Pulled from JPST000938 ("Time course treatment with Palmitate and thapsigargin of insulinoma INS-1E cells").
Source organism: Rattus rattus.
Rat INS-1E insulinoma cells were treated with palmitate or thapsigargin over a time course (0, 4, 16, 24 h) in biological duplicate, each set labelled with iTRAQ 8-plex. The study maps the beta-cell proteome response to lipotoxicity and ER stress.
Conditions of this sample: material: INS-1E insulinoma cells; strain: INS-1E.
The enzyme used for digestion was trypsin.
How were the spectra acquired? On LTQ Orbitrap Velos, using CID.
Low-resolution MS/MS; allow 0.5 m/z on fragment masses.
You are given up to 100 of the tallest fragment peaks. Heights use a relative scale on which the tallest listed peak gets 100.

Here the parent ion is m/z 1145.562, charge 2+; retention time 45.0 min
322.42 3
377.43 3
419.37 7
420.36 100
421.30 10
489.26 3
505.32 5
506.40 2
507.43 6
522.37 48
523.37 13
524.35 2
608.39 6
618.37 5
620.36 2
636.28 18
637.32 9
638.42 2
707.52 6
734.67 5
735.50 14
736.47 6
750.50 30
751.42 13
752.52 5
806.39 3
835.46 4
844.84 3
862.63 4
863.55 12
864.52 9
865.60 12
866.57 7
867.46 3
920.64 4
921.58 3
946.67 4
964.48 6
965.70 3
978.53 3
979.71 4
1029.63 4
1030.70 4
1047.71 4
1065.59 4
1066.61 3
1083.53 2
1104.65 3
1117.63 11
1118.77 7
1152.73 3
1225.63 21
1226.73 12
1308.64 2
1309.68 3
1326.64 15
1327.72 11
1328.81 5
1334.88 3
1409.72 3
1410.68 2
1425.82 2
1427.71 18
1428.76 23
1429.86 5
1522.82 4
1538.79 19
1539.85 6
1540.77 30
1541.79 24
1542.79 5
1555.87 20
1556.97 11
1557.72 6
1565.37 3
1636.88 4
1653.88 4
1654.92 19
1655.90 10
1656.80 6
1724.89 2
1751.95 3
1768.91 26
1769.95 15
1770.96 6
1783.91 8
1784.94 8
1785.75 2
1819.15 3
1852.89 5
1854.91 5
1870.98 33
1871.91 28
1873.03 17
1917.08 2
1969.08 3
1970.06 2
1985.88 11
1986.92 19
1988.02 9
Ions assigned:
- 522.37: y4
- 750.50: y6
- 865.60: y7
- 978.53: y8
- 1225.63: y10
- 1326.64: y11
- 1427.71: y12
- 1555.87: y13
- 1654.92: y14
- 1783.91: y15
- 1870.98: y16
- 420.36: b1
- 507.43: b2
- 636.28: b3
- 735.50: b4
- 863.55: b5
- 964.48: b6
- 1065.59: b7
- 1152.73: b8
- 1425.82: b10
- 1540.77: b11
- 1653.88: b12
- 1768.91: b13
- 505.32: y4-NH3
- 620.36: y5-NH3
- 1308.64: y11-H2O
- 1309.68: y11-NH3
- 1409.72: y12-H2O
- 1538.79: y13-NH3
- 1852.89: y16-H2O
- 489.26: b2-H2O
- 618.37: b3-H2O
- 946.67: b6-H2O
- 1047.71: b7-H2O
- 1522.82: b11-H2O
- 1751.95: b13-NH3
- 608.39: a3
- 707.52: a4
- 835.46: a5
- 421.30: b1+i
- 523.37: y4+i
- 736.47: b4+i
- 751.42: y6+i
- 866.57: y7+i
- 1226.73: y10+i
- 1327.72: y11+i
- 1539.85: y13-NH3+i
- 1541.79: b11+i
- 1556.97: y13+i
- 1655.90: y14+i
- 1769.95: b13+i
- 1784.94: y15+i
- 1871.91: y16+i
Rank 1: (itraq8)-DSEVQTTSC(cam)LDLDFVTR
Probability correct: 0.99
PTMs: an iTRAQ 8-plex tag on the N-terminus and carbamidomethylation on C9; Theoretical neutral mass: 2289.1101 Da; Bond coverage: 13 of 16; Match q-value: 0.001; Protein: Myb-binding protein 1A (Mybbp1a, O35821); Protein positions: 957-973; Stretches of unproven order: F14-R17